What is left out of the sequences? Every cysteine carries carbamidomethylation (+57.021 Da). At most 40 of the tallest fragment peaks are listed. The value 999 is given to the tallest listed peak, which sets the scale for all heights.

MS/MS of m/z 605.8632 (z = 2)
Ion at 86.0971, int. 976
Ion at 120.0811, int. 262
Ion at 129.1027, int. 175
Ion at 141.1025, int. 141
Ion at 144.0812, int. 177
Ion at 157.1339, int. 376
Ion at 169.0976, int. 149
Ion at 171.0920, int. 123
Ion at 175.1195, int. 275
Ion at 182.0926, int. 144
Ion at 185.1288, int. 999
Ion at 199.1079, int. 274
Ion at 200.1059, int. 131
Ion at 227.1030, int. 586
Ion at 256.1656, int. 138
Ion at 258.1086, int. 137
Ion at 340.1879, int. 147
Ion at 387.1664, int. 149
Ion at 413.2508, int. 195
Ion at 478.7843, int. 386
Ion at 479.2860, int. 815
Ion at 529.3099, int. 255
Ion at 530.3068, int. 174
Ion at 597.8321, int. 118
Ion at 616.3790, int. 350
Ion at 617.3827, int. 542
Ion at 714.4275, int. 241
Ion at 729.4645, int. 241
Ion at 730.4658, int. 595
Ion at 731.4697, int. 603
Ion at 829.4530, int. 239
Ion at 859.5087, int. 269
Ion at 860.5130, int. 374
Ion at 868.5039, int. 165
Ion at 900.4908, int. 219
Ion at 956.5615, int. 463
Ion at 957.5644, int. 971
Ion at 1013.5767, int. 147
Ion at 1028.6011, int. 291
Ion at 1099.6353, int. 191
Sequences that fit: {"IAAPELGATVIR": "fairly high, 90%"}
Molecular formula: C54H95N15O16
Theoretical neutral mass: 1209.7081 Da
Mass error: +3.1 ppm
Share of listed intensity explained: 27%
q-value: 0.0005
Order not shown by the fragments: I1-A2, P4-E5, G7-I11
Annotation:
185.1288 b2
86.0971 L/I immonium
157.1339 a2
616.3790 y6
175.1195 y1
729.4645 y7
340.1879 int PEL
256.1656 b3

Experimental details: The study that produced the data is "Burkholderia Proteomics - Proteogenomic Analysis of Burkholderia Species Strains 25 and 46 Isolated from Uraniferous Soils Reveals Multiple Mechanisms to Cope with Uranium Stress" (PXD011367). The sample analysed here came from Burkholderia sp. H5.7(2011). Two Burkholderia strains isolated from uranium-contaminated soil were grown in microcosms with or without uranyl nitrate to study how they cope with uranium stress. Cell proteomes from treated and untreated cultures at day 1, the time of maximum uranium depletion, were compared by label-free shotgun proteomics alongside genome sequencing. Peptides were generated by digestion with trypsin. The experiment used Q Exactive as its mass spectrometer.